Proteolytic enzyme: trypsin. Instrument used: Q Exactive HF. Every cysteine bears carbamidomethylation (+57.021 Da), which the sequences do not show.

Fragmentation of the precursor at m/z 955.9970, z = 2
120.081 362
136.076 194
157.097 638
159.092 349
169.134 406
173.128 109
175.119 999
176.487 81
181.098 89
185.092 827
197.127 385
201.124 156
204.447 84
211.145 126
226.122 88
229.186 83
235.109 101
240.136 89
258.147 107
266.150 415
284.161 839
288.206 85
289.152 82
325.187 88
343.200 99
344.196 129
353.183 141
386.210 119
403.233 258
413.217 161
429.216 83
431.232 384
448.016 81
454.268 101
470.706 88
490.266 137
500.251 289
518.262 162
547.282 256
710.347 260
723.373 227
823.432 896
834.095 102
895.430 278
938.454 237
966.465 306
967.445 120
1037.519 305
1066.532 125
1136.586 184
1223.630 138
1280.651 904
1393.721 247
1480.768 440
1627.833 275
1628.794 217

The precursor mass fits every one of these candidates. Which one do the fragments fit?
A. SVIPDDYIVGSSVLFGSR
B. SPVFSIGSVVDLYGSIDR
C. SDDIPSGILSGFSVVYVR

Answer B: SPVFSIGSVVDLYGSIDR. b and y ions with a match: 1 for A, 18 for B and 1 for C.

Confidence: 0.99
Fragment matches: 120.081 imm(F); 136.076 imm(Y); 157.097 a2; 169.134 internal PV-CO; 173.128 internal SI-CO; 175.119 y1; 185.092 b2; 197.127 internal PV; 201.124 internal SI; 235.109 internal FS; 240.136 internal SIG-H2O; 258.147 internal SIG; 266.150 b3-H2O; 284.161 b3; 343.200 internal GSVV; 344.196 internal PVF; 386.210 y3-NH3; 403.233 y3; 413.217 b4-H2O; 431.232 b4; 490.266 y4; 500.251 b5-H2O; 518.262 b5; 547.282 y5; 710.347 y6; 823.432 y7; 938.454 y8; 1037.519 y9; 1136.586 y10; 1223.630 y11; 1280.651 y12; 1393.721 y13; 1480.768 y14; 1627.833 y15